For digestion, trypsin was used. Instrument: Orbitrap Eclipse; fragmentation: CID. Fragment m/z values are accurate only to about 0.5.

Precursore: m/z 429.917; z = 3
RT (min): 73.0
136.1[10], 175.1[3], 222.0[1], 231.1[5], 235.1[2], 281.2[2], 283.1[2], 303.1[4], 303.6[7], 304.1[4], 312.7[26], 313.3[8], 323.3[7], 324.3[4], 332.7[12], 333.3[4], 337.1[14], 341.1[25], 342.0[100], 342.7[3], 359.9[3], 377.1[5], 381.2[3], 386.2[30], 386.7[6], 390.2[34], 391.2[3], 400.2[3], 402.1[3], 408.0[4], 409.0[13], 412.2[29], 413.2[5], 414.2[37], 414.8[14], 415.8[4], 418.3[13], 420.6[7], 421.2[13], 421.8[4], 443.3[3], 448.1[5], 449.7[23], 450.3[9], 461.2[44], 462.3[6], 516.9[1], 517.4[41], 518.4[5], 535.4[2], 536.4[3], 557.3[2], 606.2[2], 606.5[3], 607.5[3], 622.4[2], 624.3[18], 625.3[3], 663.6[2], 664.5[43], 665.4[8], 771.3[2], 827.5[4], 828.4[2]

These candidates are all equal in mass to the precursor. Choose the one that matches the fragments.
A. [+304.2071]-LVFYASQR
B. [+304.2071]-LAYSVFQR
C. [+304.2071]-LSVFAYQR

The answer is [+304.2071]-LVFYASQR, option A.

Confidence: firm, 99%
Labelled peaks: 136.1 = immonium Y, 175.1 = y1, 231.1 = y4++, 303.1 = y2, 312.7 = y5++, 332.7 = b3++, 386.2 = y6++, 390.2 = y3, 391.2 = y3 M+1, 414.2 = b4++, 418.3 = b1, 449.7 = b5++, 461.2 = y4, 462.3 = y4 M+1, 517.4 = b2, 518.4 = b2 M+1, 624.3 = y5, 625.3 = y5 M+1, 664.5 = b3, 665.4 = b3 M+1, 771.3 = y6, 827.5 = b4, 828.4 = b4 M+1